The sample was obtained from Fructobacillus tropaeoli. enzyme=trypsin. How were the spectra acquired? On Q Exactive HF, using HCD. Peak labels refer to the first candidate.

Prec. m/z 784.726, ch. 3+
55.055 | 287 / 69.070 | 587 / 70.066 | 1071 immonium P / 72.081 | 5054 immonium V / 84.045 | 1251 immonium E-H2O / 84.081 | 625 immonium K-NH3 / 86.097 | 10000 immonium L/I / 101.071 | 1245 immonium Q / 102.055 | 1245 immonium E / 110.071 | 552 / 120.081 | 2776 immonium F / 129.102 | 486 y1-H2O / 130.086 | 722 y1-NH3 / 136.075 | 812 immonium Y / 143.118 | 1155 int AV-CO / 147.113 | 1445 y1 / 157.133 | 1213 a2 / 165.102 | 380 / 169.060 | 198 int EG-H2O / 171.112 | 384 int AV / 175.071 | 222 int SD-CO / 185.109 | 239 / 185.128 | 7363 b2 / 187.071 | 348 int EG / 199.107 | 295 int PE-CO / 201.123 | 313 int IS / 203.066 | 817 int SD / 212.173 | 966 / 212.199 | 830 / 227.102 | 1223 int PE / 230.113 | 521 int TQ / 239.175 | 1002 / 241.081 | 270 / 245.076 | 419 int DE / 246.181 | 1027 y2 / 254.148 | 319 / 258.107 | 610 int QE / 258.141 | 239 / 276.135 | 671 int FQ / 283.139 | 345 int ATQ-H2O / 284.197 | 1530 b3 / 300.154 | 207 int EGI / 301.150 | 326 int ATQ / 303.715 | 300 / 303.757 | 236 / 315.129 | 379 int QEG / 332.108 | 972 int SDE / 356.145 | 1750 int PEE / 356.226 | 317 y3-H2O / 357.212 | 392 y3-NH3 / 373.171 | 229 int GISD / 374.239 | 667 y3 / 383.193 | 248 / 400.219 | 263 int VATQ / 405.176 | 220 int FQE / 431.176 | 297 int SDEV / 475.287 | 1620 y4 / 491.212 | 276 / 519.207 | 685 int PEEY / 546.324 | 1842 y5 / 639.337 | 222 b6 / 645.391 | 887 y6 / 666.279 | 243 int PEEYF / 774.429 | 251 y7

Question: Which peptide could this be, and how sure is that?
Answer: IAVPEEYFQEGISDEVATQVK 99%